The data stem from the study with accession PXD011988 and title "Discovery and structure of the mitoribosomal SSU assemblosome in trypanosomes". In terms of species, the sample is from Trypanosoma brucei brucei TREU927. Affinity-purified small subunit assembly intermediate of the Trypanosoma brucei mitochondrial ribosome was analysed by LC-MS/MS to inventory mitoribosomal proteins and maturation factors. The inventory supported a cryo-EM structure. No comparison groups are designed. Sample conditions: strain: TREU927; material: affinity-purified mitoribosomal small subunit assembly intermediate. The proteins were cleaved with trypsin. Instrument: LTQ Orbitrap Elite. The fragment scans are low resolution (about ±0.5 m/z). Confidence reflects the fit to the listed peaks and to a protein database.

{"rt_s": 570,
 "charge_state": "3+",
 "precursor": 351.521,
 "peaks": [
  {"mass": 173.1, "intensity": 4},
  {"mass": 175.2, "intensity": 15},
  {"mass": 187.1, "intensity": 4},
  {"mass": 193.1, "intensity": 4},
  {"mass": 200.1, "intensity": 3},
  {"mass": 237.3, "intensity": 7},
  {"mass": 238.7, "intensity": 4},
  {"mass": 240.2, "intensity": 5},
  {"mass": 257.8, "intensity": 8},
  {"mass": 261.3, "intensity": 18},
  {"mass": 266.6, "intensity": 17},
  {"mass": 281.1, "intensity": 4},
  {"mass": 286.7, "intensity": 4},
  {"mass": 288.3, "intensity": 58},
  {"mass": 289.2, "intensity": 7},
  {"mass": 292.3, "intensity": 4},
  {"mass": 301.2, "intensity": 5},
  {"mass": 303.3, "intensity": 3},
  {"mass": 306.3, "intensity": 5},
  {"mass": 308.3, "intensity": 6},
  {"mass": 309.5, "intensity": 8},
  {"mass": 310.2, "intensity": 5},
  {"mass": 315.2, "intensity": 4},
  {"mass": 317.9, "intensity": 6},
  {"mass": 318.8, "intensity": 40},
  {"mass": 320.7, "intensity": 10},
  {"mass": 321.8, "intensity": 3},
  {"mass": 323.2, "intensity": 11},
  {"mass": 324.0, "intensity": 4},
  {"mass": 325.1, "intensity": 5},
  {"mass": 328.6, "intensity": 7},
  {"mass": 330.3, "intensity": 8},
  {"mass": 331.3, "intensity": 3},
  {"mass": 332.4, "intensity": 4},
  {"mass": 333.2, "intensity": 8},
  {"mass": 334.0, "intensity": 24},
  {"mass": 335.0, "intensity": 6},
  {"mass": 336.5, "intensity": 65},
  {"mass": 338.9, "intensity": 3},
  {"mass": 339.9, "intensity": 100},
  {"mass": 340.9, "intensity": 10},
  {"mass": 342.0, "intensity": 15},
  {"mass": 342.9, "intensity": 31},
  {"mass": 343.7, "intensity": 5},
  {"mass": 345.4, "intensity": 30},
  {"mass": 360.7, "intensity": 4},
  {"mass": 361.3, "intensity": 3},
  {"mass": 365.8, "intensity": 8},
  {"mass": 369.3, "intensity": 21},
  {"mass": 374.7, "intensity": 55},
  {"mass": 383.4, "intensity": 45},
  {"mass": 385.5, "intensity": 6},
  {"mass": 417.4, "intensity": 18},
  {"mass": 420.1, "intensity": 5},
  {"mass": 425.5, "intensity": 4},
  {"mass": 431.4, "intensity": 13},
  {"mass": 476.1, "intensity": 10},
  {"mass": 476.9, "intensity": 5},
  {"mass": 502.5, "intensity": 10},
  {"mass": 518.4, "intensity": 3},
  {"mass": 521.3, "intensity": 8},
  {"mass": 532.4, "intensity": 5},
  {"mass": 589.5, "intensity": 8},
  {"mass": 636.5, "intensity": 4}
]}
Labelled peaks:
175.2,y1 +R
288.3,y2 +L
417.4,y3 +E
532.4,y4 +D
266.6,y4^2
237.3,b2 +VH
521.3,b5 +LGN
261.3,b5^2
636.5,b6 +D
383.4,b7^2 +E
257.8,y4-18^2
318.8,b6^2 or y8^3
Possible peptides:
- VHLGNDELR | very strong
Elemental formula: C44H73N15O15
Theoretical neutral mass: 1051.5411 Da
Source protein: Flagellar attachment zone protein 1 conserved domain-containing protein (TB927.1.4310, Q4GYE7)
Observed mass: 1051.541 Da
Residues whose order the peaks leave open: V1-H2, L3-N5